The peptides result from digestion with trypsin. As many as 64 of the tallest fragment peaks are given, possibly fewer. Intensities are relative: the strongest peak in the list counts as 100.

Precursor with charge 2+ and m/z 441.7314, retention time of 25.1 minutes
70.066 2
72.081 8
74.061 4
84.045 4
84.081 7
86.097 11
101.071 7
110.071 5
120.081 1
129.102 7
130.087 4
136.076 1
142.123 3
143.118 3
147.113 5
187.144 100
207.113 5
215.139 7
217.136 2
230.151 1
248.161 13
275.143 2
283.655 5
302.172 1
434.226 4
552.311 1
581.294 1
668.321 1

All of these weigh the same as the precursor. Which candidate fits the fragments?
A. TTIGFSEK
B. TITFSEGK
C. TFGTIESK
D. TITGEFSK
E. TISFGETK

E, sequence TISFGETK.

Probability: 0.99
Peaks accounted for: {"187.144": "a2", "248.161": "y2", "86.097": "imm(L/I)", "129.102": "y1-H2O", "215.139": "b2", "84.081": "imm(K-NH3)", "147.113": "y1", "74.061": "a1", "434.226": "y4", "84.045": "imm(E-H2O)", "130.087": "y1-NH3", "230.151": "y2-H2O", "668.321": "y6", "120.081": "imm(F)", "302.172": "b3", "581.294": "y5"}